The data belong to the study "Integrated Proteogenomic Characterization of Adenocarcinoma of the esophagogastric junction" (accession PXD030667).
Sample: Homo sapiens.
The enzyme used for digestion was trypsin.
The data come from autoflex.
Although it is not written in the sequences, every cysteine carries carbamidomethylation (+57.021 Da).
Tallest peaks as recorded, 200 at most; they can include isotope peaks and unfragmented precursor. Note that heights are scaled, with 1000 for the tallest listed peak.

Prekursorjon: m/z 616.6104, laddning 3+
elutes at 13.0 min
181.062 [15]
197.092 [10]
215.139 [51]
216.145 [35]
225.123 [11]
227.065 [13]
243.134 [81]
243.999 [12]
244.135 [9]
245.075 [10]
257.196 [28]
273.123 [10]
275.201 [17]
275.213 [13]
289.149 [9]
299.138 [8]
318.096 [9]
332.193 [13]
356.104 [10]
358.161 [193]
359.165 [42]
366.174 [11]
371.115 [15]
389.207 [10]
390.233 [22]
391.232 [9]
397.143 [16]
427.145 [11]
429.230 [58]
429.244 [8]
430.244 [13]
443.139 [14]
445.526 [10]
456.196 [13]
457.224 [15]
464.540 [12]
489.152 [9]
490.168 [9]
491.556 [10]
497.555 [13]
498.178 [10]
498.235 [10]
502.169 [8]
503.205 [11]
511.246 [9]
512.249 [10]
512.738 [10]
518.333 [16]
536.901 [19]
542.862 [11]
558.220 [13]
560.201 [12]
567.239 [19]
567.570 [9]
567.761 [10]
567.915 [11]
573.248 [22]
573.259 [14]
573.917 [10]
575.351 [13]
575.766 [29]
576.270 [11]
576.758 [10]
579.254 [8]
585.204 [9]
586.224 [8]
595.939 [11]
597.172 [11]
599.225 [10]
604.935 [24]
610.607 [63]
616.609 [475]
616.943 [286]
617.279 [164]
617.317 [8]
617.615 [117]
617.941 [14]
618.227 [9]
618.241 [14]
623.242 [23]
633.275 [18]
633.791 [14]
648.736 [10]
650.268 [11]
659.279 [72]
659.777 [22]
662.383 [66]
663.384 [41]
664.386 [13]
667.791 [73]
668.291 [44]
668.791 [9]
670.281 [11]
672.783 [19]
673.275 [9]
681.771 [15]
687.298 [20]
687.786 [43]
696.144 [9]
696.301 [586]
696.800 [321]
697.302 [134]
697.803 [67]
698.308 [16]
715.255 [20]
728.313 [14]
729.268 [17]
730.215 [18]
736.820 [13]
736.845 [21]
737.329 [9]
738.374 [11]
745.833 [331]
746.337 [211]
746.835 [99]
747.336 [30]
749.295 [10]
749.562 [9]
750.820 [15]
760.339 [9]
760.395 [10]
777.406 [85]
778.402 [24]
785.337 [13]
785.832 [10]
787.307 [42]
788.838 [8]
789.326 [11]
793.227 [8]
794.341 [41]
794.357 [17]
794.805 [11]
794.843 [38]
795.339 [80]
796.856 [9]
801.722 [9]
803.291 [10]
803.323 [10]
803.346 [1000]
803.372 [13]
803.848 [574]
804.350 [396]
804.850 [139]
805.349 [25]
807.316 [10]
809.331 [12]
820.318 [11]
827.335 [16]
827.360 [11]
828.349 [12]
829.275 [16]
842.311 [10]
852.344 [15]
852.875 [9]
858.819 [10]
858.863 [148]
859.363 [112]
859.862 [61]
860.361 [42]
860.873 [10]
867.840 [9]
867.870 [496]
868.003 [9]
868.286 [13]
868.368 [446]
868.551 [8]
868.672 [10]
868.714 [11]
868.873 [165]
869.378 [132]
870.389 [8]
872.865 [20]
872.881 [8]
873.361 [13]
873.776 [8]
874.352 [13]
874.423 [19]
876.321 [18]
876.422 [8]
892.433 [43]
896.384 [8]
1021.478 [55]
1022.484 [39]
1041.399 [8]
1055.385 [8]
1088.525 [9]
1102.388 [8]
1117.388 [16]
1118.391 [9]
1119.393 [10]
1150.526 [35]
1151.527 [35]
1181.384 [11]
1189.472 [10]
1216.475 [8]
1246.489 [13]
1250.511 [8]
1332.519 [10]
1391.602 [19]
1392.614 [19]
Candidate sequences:
#1 IEDVGS[-18.0106]DEEDDSGKDKK, 0.85
#2 something unlisted, 0.15
Modified residues: dehydration on S6
Molecular formula: C74H118N20O35
Calculated mass: 1846.8068 Da
Mass error: +1.4 ppm
Share of listed intensity explained: 80%
Bond coverage: 15 of 16
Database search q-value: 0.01
Measured neutral mass: 1846.809 Da
Order not shown by the fragments: none
Fragment annotation: a2 at 215.139; b2-18 at 225.123; internal ED-18 at 227.065; b2 at 243.134; b2 13C at 244.135; internal ED at 245.075; y2-18 at 257.196; y2 at 275.213; internal DDS at 318.096; b3 at 358.161; b3 13C at 359.165; y7(2+) at 389.207; y3 at 390.233; internal GKDK at 429.244; internal S[-18.0106]DEE at 443.139; b4 at 457.224; y14(3+) at 497.555; y9(2+) at 511.246; y4 at 518.333; y5 at 575.351; y10(2+) at 575.766; y10(2+) 13C at 576.270; p-18(3+) at 610.607; p(3+) at 616.609; p(3+) 13C at 616.943; p(3+) 13C2 at 617.279; p(3+) 13C3 at 617.615; y11(2+) at 633.275; y12-17(2+) at 659.279; y12-17(2+) 13C at 659.777; y6 at 662.383; y6 13C at 663.384; y6 13C2 at 664.386; y12(2+) at 667.791; y12(2+) 13C at 668.291; y12(2+) 13C2 at 668.791; y13-18(2+) at 687.298; y13-17(2+) at 687.786; y13(2+) at 696.301; y13(2+) 13C at 696.800; y13(2+) 13C2 at 697.302; y13(2+) 13C3 at 697.803; y14-18(2+) at 736.820; y14(2+) at 745.833; y14(2+) 13C at 746.337; y14(2+) 13C2 at 746.835; y14(2+) 13C3 at 747.336; y7-17 at 760.395; y7 at 777.406; y7 13C at 778.402; b15(2+) at 787.307; y15-18(2+) at 794.341; y15-18(2+) 13C at 794.843; y15(2+) at 803.346; y15(2+) 13C at 803.848; y15(2+) 13C2 at 804.350; y15(2+) 13C3 at 804.850; b8-18 at 809.331; b8 at 827.335; y16-18(2+) at 858.863; y16-18(2+) 13C at 859.363; y16-18(2+) 13C2 at 859.862; y16-18(2+) 13C3 at 860.361; y16(2+) at 867.870; y16(2+) 13C at 868.368; y8-18 at 874.423; y8 at 892.433; y9 at 1021.478; y9 13C at 1022.484; y10 at 1150.526; y10 13C at 1151.527; y13 at 1391.602; y13 13C at 1392.614